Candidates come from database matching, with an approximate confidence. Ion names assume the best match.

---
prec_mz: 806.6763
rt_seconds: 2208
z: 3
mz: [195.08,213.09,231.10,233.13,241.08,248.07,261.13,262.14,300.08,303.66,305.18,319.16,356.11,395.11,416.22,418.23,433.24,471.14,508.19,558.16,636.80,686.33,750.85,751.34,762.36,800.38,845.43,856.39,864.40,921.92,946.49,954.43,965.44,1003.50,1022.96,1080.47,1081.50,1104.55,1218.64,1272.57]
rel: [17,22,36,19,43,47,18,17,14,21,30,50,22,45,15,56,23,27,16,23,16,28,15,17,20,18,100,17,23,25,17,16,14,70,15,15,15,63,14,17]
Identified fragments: [(231.10, "a2"), (241.08, "b2-H2O"), (262.14, "y2"), (319.16, "y3"), (356.11, "b3-H2O"), (418.23, "y4"), (471.14, "b4-H2O"), (558.16, "b5-H2O"), (636.80, "y11^2"), (686.33, "y12^2"), (750.85, "y13^2"), (751.34, "y13^2 13C"), (800.38, "y14^2"), (864.40, "y15^2"), (921.92, "y16^2"), (965.44, "y17^2"), (1022.96, "y18^2"), (1080.47, "y19^2"), (1272.57, "y11")]
Likeliest peptide: EEDDSDQVEVPRDQENDVGDK
Estimated confidence: 99%
Mods: none; Mass error: -1.3 ppm; Share of listed intensity explained: 44%; Observed mass: 2417.007 Da

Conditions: Organisms in this study: Caenorhabditis elegans and Homo sapiens. Peptides were produced with trypsin as the protease. The fragmentation method was HCD, and the measurements were made on Q Exactive HF.